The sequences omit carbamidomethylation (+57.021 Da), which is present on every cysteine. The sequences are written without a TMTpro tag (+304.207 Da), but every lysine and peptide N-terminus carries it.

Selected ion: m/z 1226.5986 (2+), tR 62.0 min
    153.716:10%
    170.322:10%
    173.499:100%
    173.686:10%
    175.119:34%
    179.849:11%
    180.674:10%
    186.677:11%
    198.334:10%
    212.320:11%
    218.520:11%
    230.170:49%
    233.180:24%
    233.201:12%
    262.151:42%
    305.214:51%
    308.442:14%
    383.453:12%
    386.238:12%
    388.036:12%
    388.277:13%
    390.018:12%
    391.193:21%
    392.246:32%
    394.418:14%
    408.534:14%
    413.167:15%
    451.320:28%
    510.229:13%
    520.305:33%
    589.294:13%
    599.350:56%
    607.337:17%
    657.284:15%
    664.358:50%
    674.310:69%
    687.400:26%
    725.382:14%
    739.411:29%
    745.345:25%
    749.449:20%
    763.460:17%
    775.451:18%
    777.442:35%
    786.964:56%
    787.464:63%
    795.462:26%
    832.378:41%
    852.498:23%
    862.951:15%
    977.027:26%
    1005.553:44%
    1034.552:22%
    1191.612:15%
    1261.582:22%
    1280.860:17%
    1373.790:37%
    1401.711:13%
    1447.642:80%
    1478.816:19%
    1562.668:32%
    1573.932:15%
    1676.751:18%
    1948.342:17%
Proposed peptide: SQSGILDGEAATWSAPGEESR (0.99)
PTMs: only the fixed ones
Molecular formula: C97[13C]7H163N27[15N]2O39
Theoretical neutral mass: 2451.1839 Da
Mass error: -0.5 ppm
Share of listed intensity explained: 42%
Bond coverage: 14 of 20
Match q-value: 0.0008
Source protein: Tuberin (Tsc2, P49816)
Order not shown by the fragments: G8-E9, A10-W13, P16-E18
Assignments:
y(1): 175.119
y(2): 262.151
y(3): 391.193
y(6): 674.310
y(7): 745.345
y(8): 832.378
y(12): 1261.582
y(14): 1447.642
y(15): 1562.668
b(1): 392.246
b(2): 520.305
b(3): 607.337
b(4): 664.358
b(5): 777.442
b(7): 1005.553
b(9): 1191.612
y(6)-NH3: 657.284
a(5): 749.449
int(PGEE): 413.167
intact tag: 305.214

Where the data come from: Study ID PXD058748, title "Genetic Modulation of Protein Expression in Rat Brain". The sample material stems from Rattus norvegicus. The protease used was trypsin. Data were collected with HCD fragmentation on Orbitrap Fusion.